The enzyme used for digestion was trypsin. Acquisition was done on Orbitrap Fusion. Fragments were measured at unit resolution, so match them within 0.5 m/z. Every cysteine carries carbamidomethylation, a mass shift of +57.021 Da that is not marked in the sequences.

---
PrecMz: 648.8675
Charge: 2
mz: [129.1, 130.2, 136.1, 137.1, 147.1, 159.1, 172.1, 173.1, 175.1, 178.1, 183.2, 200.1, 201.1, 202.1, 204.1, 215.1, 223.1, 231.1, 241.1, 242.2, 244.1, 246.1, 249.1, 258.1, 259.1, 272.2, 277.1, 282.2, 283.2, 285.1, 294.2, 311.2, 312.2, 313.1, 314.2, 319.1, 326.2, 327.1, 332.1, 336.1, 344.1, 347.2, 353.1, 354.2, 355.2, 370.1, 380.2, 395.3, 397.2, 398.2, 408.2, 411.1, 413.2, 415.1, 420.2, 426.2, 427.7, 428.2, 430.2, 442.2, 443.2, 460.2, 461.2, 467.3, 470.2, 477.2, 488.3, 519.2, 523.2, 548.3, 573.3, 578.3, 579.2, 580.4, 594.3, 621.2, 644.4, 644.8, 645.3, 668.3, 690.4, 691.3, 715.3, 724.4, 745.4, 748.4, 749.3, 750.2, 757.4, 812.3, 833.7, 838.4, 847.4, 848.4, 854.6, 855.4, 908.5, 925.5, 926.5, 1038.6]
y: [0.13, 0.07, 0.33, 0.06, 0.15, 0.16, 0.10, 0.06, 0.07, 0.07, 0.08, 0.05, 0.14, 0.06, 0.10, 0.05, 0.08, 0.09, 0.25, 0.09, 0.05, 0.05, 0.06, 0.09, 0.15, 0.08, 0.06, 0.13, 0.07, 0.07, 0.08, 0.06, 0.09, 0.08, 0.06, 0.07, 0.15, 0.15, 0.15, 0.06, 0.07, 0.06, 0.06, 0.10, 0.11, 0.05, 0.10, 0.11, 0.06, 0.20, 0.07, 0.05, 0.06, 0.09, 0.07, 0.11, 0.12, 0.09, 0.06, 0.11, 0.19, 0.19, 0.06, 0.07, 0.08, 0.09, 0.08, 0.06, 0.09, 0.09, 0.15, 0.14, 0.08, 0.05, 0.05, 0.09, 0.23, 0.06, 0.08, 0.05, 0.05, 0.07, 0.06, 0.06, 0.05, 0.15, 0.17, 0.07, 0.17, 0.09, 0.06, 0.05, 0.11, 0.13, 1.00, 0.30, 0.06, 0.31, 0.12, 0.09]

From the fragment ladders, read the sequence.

From precursor m/z 648.8675 and charge 2+, the neutral mass comes to 1295.720 Da.

From a start of water plus a proton (19.018), the y ions read from the C-terminal end:
y1 147.1: +128.1 = K/Q
y3 332.1: +185.0 = a gap that could be A + N, or G + K/Q
y4 460.2: +128.1 = K/Q
y5 573.3: +113.1 = L/I
y6 644.4: +71.1 = A
y7 757.4: +113.0 = L/I
y8 854.6: +97.2 = P
y9 925.5: +70.9 = A
y10 1038.6: +113.1 = L/I
How far from the last y ion to MH+? 258.1 = possibly E + E

b series read N-terminus first; origin at a proton (1.007):
b2 172.1: +171.1 = a gap that could be G + N
b3 259.1: +87.0 = S
b5 443.2: +184.1 = a gap that could be A + L/I, or P + S
b? 724.4: +281.2 = a gap, not read here

Partial sequence: {171.1}SLAPLAL(K/Q){185.0}(K/Q). L = Leu or Ile.

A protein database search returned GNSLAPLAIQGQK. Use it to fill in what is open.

- GN: calculated 171.064, observed 171.1
- GQ: calculated 185.080, observed 185.0
The peptide's calculated mass is 1295.720 Da.

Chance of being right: 0.99
Assigned peaks: [(147.1, "y(1)+"), (332.1, "y(3)+"), (460.2, "y(4)+"), (573.3, "y(5)+"), (644.4, "y(6)+"), (757.4, "y(7)+"), (854.6, "y(8)+"), (925.5, "y(9)+"), (1038.6, "y(10)+"), (172.1, "b(2)+"), (259.1, "b(3)+"), (443.2, "b(5)+"), (724.4, "b(8)+"), (129.1, "y(1)-H2O+"), (442.2, "y(4)-H2O+"), (908.5, "y(9)-NH3+"), (241.1, "b(3)-H2O+"), (354.2, "b(4)-H2O+"), (355.2, "b(4)-NH3+"), (426.2, "b(5)-NH3+"), (523.2, "b(6)-NH3+"), (231.1, "a(3)+"), (344.1, "a(4)+"), (415.1, "a(5)+"), (461.2, "y(4)+ isotope"), (855.4, "y(8)+ isotope"), (926.5, "y(9)+ isotope")]